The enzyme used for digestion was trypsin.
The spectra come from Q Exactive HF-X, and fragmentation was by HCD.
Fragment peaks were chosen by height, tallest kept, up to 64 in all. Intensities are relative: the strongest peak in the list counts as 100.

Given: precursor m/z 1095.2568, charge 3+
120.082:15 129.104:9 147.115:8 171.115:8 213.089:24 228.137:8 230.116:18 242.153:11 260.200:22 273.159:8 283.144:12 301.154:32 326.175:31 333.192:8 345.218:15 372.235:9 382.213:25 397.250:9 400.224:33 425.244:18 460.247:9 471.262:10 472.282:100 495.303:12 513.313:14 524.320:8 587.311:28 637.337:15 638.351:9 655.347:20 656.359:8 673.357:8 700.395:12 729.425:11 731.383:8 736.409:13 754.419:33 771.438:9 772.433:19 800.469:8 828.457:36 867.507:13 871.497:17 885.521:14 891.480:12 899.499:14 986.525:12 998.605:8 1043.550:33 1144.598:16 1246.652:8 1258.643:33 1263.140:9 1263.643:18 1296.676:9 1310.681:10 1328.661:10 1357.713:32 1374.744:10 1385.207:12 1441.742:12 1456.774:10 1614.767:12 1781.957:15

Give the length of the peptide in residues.
Peptide length = 33 residues.

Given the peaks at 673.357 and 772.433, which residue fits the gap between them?
The match is valine (V): gap 99.076, residue mass 99.068.

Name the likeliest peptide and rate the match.
VAAASATTVLIDNFQPDLVVNTGSAGALDPDLK (very strong, 99%)

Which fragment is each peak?
immonium F: 120.082
y1-H2O: 129.104
y1: 147.115
b2: 171.115
int PD: 213.089
int AAS: 230.116
b3: 242.153
y2: 260.200
int AAAS: 301.154
int PDL: 326.175
b5-H2O: 382.213
b5: 400.224
int PDLV: 425.244
b6: 471.262
y4: 472.282
y5: 587.311
b8-H2O: 655.347
b8: 673.357
y6: 700.395
b9-H2O: 754.419
y7: 771.438
b9: 772.433
y8: 828.457
b10-H2O: 867.507
b10: 885.521
y18++: 891.480
y9: 899.499
y10: 986.525
b11: 998.605
y11: 1043.550
y12: 1144.598
y13: 1258.643
y14: 1357.713
b14: 1374.744
y15: 1456.774
y18: 1781.957
Probably co-isolated: LKEQVEGFGYNAATNEWVDM[+15.9949]IAAGIVDPTK, 3+, precursor 1094.88. Ions: y3 345.218, y4 460.247, y7 729.425, y9 871.497, y12 1246.652